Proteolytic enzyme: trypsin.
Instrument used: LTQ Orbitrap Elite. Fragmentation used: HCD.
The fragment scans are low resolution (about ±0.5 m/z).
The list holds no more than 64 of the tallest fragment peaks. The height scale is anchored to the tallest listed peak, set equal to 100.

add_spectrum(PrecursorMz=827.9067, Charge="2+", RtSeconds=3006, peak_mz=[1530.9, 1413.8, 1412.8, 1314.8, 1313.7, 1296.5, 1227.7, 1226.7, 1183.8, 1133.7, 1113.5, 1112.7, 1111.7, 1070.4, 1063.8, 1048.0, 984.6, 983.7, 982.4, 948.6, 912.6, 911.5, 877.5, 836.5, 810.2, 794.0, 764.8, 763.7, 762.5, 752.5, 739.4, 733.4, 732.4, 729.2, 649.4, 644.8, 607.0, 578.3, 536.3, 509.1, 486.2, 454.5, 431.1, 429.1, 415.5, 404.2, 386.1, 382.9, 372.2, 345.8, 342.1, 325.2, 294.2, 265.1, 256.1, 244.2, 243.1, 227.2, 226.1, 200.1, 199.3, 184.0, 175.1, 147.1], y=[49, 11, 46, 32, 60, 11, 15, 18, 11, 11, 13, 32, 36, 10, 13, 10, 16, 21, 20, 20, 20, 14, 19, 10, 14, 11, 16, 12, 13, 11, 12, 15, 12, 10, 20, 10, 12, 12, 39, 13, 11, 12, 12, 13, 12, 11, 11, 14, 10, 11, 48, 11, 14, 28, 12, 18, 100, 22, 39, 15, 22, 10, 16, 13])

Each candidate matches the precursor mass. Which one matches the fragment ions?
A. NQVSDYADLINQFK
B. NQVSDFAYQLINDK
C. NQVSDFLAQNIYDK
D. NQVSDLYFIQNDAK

A

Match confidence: almost certain
Annotation:
147.1	y1
294.2	y2
536.3	y4
649.4	y5
762.5	y6
877.5	y7
948.6	y8
1111.7	y9
1226.7	y10
1313.7	y11
1412.8	y12
243.1	b2
342.1	b3
429.1	b4
226.1	b2-NH3
325.2	b3-NH3
1227.7	y10 isotope
1314.8	y11 isotope
1413.8	y12 isotope